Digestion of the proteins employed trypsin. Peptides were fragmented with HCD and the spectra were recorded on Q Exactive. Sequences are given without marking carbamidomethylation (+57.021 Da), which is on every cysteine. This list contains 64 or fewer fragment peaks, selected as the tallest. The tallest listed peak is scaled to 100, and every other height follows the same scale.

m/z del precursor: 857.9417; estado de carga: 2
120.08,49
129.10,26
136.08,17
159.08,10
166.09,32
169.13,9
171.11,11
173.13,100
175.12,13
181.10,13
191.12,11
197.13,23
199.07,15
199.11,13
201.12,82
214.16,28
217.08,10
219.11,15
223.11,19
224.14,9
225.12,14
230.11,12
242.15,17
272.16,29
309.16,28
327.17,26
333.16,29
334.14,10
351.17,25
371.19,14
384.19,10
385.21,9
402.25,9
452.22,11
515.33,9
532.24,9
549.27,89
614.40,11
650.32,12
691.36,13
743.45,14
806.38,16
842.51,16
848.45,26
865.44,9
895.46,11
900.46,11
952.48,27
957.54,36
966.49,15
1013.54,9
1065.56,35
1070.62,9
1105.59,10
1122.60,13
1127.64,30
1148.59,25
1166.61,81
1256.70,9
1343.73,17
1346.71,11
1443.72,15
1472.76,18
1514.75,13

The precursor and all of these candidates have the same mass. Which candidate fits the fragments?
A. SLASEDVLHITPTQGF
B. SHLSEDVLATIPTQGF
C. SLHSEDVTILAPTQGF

Answer: A

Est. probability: 99%
Matched peaks:
m/z 120.08: immonium F
m/z 159.08: int AS
m/z 166.09: y1
m/z 171.11: int TP-CO
m/z 173.13: a2
m/z 181.10: int TP-H2O
m/z 199.07: int SE-H2O
m/z 199.11: int TP
m/z 201.12: b2
m/z 217.08: int SE
m/z 223.11: y2
m/z 230.11: int TQ
m/z 272.16: b3
m/z 309.16: int PTQ-H2O
m/z 327.17: int PTQ
m/z 333.16: y3-H2O
m/z 334.14: y3-NH3
m/z 351.17: y3
m/z 384.19: int PTQG
m/z 452.22: y4
m/z 532.24: y5-NH3
m/z 549.27: y5
m/z 650.32: y6
m/z 900.46: y8
m/z 952.48: b9
m/z 1013.54: y9
m/z 1065.56: b10
m/z 1148.59: b11-H2O
m/z 1166.61: b11
m/z 1443.72: y13
m/z 1514.75: y14